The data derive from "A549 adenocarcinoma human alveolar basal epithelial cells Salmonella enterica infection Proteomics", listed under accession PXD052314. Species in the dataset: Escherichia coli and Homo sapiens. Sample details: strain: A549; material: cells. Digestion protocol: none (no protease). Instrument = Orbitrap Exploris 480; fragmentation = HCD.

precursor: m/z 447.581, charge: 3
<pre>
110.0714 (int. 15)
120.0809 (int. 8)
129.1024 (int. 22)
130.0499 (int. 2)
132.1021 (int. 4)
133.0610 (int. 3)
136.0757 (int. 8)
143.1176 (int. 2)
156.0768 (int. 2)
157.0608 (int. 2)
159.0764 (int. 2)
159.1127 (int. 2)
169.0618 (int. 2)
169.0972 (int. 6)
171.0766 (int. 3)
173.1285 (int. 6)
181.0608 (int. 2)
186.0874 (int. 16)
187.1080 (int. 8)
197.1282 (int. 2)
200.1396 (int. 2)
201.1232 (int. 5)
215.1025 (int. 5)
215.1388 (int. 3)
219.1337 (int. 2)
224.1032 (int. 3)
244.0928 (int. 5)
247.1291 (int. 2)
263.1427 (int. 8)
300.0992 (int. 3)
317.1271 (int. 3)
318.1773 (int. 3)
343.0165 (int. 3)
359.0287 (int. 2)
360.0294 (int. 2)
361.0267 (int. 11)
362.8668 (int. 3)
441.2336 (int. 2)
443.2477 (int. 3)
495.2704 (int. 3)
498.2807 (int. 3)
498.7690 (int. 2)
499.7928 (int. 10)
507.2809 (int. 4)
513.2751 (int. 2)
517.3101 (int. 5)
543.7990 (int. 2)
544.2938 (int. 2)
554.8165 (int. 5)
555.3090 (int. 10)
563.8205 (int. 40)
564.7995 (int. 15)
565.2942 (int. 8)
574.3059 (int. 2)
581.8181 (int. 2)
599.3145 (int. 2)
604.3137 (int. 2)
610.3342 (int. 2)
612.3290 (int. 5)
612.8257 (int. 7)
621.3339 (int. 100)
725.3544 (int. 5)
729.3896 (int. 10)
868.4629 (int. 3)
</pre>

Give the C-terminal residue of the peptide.
Leucine or isoleucine, symbol L/I.

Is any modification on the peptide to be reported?
No reportable modification.

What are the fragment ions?
132.1021 → y1 +L
517.3101 → y4 +RQT
729.3896 → y6 +PD
443.2477 → y7 2+ +R
499.7928 → y8 2+ +I
563.8205 → y9 2+ +Q
621.3339 → y10 2+ +D
215.1025 → b2 +VD
215.1388 → y2-H2O
868.4629 → y7-NH3
554.8165 → y9-H2O 2+
555.3090 → y9-NH3 2+
612.3290 → y10-H2O 2+
612.8257 → y10-NH3 2+
187.1080 → a2
244.0928 → internal DQ
513.2751 → internal DQIR

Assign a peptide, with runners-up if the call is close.
VDQIRPDRQTL
Conf.: 99%

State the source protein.
Probable ATP-dependent RNA helicase DDX5 (DDX5, P17844, Homo sapiens), residues 266 to 276; number of other genes with the same peptide: 1.